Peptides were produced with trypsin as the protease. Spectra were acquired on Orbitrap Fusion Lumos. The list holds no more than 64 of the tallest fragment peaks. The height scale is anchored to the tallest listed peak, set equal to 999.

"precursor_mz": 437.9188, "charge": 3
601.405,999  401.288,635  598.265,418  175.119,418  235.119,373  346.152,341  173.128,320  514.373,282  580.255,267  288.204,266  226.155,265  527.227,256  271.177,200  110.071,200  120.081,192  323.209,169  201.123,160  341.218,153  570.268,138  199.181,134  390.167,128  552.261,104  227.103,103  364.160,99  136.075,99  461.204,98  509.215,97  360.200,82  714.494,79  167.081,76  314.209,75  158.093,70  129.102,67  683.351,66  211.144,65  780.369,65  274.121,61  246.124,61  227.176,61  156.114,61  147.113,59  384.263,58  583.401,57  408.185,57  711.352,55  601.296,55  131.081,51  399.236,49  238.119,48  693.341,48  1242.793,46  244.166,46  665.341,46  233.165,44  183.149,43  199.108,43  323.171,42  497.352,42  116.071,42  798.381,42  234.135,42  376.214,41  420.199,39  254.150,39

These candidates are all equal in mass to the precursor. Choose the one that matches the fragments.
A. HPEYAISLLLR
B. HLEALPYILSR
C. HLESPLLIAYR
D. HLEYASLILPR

Answer: A
Matched b and y fragment ions: 12 for A, 1 for B, 1 for C and 1 for D.

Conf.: 0.99
Assigned peaks: 175.119 [y1]; 288.204 [y2]; 401.288 [y3]; 514.373 [y4]; 601.405 [y5]; 714.494 [y6]; 235.119 [b2]; 364.160 [b3]; 527.227 [b4]; 598.265 [b5]; 711.352 [b6]; 798.381 [b7]; 158.093 [y1-NH3]; 271.177 [y2-NH3]; 384.263 [y3-NH3]; 583.401 [y5-H2O]; 346.152 [b3-H2O]; 509.215 [b4-H2O]; 580.255 [b5-H2O]; 693.341 [b6-H2O]; 780.369 [b7-H2O]; 570.268 [a5]; 683.351 [a6]; 173.128 [internal IS-CO]; 199.108 [internal PE-CO]; 199.181 [internal LL-CO]; 201.123 [internal IS]; 227.103 [internal PE]; 227.176 [internal LL]; 314.209 [internal ISL]; 390.167 [internal PEY]; 461.204 [internal PEYA]; 110.071 [imm. H]; 136.075 [imm. Y]